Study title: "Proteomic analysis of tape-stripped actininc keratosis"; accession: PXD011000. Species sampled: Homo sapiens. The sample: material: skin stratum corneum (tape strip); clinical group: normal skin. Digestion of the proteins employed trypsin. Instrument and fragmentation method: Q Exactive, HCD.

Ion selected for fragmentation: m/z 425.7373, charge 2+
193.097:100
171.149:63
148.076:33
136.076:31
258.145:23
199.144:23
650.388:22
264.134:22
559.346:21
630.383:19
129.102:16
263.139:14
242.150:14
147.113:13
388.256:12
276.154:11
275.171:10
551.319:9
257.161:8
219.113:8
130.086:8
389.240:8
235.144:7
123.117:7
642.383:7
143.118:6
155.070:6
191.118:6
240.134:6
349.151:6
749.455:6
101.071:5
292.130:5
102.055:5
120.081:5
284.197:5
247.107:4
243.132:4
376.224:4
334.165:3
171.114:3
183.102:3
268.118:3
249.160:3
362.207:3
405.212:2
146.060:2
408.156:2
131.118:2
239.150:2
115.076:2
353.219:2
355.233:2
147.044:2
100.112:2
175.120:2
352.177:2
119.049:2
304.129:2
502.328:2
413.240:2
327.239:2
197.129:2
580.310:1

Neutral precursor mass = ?
That works out to 849.460 Da: (m/z − 1.00728) × 2.

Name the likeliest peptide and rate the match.
[Carbamidomethyl]-YAGLLEK [85%]

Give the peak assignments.
immonium E 102.055 | y1-H2O 129.102 | y1-NH3 130.086 | immonium Y 136.076 | int. GL-CO 143.118 | y1 147.113 | int. GL 171.114 | a1 193.097 | int. AGL 242.150 | int. LE 243.132 | y2-H2O 258.145 | a2 264.134 | y2 276.154 | int. GLL 284.197 | b2 292.130 | b3 349.151 | int. AGLL 355.233 | y3 389.240 | int. GLLE 413.240 | y4 502.328 | y5 559.346 | y6 630.383

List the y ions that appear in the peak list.
y1, y2, y3, y4, y5 and y6.

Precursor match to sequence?
The expected m/z is 425.7371, making the error +0.5 ppm.

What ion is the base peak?
m/z 193.097 corresponds to a1, i.e. the first residue (Y), charge 1+, minus CO.

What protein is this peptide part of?
Platelet-activating factor acetylhydrolase IB subunit beta (PAFAH1B1, P43034), residues 47 to 53.